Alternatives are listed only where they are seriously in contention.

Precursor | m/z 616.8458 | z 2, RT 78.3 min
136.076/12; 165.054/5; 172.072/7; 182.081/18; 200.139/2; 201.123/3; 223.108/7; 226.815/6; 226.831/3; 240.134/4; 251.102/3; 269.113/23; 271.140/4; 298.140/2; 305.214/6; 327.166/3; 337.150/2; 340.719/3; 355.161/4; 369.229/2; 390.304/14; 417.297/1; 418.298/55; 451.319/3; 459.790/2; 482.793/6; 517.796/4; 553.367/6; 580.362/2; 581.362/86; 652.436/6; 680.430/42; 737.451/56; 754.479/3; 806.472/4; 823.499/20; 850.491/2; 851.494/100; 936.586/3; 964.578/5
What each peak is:
mz,ion
851.494,b5
581.362,b2
737.451,b4
418.298,b1
680.430,b3
269.113,y2
823.499,a5
182.081,y1
390.304,a1
136.076,imm Y
172.072,internal-GN
305.214,tag ion
652.436,a3
553.367,a2
964.578,b6
271.140,internal-VGN
251.102,y2-H2O
201.123,internal-LS
936.586,a6
Putative peptide: [TMTpro]-IYVGNLSY
Certainty: 80%
Could also be: [TMTpro]-LYVGNLSY (prob. 15%)
Observed mass: 1231.677 Da

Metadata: The digestion used trypsin. MS instrument: Orbitrap Fusion Lumos.